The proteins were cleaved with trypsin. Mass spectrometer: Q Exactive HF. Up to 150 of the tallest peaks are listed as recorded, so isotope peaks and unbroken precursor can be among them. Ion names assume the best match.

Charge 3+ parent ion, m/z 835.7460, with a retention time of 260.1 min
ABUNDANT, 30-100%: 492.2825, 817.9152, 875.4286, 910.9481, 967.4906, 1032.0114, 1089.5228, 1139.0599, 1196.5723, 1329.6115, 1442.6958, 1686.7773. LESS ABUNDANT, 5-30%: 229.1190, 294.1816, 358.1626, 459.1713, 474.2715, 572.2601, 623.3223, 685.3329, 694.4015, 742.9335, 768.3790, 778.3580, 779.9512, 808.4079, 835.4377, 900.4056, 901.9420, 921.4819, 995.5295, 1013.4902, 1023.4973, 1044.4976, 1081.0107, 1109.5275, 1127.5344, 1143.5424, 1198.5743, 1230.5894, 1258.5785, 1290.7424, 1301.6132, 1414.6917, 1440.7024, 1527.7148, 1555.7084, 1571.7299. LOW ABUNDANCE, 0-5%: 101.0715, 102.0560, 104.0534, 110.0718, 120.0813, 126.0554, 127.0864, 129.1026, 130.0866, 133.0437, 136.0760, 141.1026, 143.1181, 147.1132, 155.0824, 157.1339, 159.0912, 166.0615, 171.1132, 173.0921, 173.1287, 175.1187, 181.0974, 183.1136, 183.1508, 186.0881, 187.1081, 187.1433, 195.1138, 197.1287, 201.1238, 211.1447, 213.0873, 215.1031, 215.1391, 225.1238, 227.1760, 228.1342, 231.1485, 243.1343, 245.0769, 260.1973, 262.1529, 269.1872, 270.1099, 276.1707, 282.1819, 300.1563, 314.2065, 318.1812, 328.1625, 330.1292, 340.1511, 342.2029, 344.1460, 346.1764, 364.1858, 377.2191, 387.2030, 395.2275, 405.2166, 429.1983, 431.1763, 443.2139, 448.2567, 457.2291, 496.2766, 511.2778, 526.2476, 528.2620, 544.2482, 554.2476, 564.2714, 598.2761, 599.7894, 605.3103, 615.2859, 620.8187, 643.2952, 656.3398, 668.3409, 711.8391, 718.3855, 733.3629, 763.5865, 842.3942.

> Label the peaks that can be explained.
147.1132 [y1], 294.1816 [y2], 395.2275 [y3], 492.2825 [y4], 623.3223 [y5], 808.4079 [y7], 921.4819 [y8], 668.3409 [y11++], 768.3790 [y13++], 817.9152 [y14++], 875.4286 [y15++], 910.9481 [y16++], 967.4906 [y17++], 1032.0114 [y18++], 1089.5228 [y19++], 1139.0599 [y20++], 1196.5723 [y21++], 229.1190 [b2], 443.2139 [b4], 572.2601 [b5], 129.1026 [y1-H2O], 130.0866 [y1-NH3], 276.1707 [y2-H2O], 377.2191 [y3-H2O], 474.2715 [y4-H2O], 605.3103 [y5-H2O], 901.9420 [y16-H2O++], 1081.0107 [y19-NH3++], 554.2476 [b5-H2O], 1023.4973 [b10-H2O], 201.1238 [a2], 143.1181 [VA-CO internal], 171.1132 [VA internal], 186.0881 [NA internal], 187.1081 [DV-CO internal], 215.1031 [DV internal], 215.1391 [EL-CO internal], 225.1238 [EL-H2O internal], 228.1342 [IN internal], 243.1343 [EL internal], 245.0769 [DE internal], 300.1563 [LAD internal], 330.1292 [DVD internal], 340.1511 [DEL-H2O internal], 344.1460 [VDE internal], 346.1764 [PTF internal], 358.1626 [DEL internal], 429.1983 [DELA internal], 457.2291 [VDEL internal], 459.1713 [DVDE internal], 102.0560 [imm E], 104.0534 [imm M], 120.0813 [imm F]

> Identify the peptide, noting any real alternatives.
IDVDELADVAEREEINAMPTFK 99%

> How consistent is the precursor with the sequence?
The calculated value is m/z 835.7441, and the resulting error is +2.3 ppm.